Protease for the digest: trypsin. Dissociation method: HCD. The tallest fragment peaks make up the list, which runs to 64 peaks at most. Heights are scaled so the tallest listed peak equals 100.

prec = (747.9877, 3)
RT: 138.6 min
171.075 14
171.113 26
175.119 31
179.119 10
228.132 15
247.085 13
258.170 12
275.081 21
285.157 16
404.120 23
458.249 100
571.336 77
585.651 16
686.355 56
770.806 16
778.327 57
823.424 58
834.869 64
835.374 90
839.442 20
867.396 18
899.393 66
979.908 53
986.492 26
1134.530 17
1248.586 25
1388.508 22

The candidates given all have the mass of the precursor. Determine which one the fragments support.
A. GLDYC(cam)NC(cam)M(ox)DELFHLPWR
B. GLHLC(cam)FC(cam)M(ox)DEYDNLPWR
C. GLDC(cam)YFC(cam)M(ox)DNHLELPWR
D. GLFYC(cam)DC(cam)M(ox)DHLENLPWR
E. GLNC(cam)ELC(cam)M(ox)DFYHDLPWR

Answer: E (GLNC(cam)ELC(cam)M(ox)DFYHDLPWR).

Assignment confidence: 99%
Matched peaks:
y1	175.119
y3	458.249
y4	571.336
y5	686.355
y6	823.424
y7	986.492
y9	1248.586
y11++	778.327
y12++	834.869
y13++	899.393
b2	171.113
b3	285.157
y13-CH4SO++	867.396
NC(cam)-CO internal	247.085
NC(cam) internal	275.081
y12++ 13C	835.374